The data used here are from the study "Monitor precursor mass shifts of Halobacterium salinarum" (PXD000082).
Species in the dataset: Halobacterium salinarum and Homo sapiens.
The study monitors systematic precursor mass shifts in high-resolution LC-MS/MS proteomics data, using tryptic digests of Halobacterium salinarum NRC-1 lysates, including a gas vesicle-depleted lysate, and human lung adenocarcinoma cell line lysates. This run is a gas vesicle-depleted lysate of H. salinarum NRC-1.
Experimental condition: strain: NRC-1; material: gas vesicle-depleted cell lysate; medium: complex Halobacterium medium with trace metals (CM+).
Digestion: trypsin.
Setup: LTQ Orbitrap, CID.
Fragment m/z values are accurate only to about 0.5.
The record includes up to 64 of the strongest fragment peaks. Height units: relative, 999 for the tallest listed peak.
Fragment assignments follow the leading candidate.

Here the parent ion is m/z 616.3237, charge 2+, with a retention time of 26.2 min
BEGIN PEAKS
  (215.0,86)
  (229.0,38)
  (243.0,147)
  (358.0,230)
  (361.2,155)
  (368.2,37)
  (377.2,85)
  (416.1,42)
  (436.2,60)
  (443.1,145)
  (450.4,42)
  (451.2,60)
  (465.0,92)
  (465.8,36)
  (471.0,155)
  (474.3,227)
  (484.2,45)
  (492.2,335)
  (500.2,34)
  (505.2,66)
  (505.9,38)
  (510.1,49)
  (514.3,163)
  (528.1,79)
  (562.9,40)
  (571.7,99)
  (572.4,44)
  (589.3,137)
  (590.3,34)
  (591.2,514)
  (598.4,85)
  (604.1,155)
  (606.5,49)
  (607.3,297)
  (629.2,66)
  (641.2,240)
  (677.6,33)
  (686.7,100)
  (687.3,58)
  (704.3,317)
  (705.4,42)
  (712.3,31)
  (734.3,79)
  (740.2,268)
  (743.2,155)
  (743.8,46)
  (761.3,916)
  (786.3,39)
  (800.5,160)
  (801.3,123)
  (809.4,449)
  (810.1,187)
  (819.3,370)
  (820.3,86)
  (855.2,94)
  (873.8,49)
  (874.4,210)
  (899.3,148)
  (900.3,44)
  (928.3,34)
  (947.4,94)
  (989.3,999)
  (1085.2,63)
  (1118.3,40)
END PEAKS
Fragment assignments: 989.3 = y9, 761.3 = y7, 591.2 = y5, 492.2 = y4, 704.3 = y6, 607.3 = p-H2O²⁺, 740.2 = b7, 641.2 = b6, 358.0 = b3, 874.4 = y8, 743.2 = y7-H2O, 471.0 = b4, 243.0 = b2, 443.1 = a4, 855.2 = b8, 215.0 = a2, 377.2 = y3, 528.1 = b5, 687.3 = y6-NH3, 510.1 = b5-H2O, 705.4 = y6 isotope, 1118.3 = y10, 500.2 = a5, 712.3 = a7
Likeliest peptide: LEDLGLVDTEK
Est. probability: 0.99
Modifications: none
Molecular formula: C53H90N12O21
Theoretical neutral mass: 1230.6343 Da
Precursor error: -1.2 ppm
Share of listed intensity explained: 59%
Backbone bonds with an ion: 8 of 10
From protein: HTH domain protein (VNG_1412H, Q9HPY7)
Location: 242-252
Precursor neutral mass: 1230.633 Da